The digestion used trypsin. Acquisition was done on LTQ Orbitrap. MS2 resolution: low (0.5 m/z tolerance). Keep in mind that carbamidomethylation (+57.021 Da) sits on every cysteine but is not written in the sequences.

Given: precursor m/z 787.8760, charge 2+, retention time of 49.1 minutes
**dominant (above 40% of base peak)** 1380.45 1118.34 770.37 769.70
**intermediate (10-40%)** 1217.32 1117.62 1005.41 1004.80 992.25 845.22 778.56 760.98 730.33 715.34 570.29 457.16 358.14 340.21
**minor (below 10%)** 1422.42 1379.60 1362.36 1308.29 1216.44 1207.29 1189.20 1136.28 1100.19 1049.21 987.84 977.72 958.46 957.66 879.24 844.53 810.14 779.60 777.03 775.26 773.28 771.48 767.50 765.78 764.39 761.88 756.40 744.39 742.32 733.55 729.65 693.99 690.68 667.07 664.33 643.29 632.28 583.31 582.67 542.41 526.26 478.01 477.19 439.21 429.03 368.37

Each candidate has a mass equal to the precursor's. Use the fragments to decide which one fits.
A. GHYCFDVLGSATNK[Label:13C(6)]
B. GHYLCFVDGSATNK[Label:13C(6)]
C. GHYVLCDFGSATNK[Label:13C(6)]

C: GHYVLCDFGSATNK[Label:13C(6)]. Ion matches (b and y): 15 for A, 15 for B and 20 for C.

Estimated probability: 99%
Peak identities:
ion	m/z
b3-H2O+	340.21
b3+	358.14
a4+	429.03
b4+	457.16
y5+	526.26
b5+	570.29
y6+	583.31
y12++	690.68
y7+	730.33
p-H2O++	778.56
y8+ or b7+	845.22
b8+	992.25
y9+	1005.41
b9+	1049.21
y10+	1118.34
b10+	1136.28
b11+	1207.29
y11+	1217.32
b12+	1308.29
y12+	1380.45
b13+	1422.42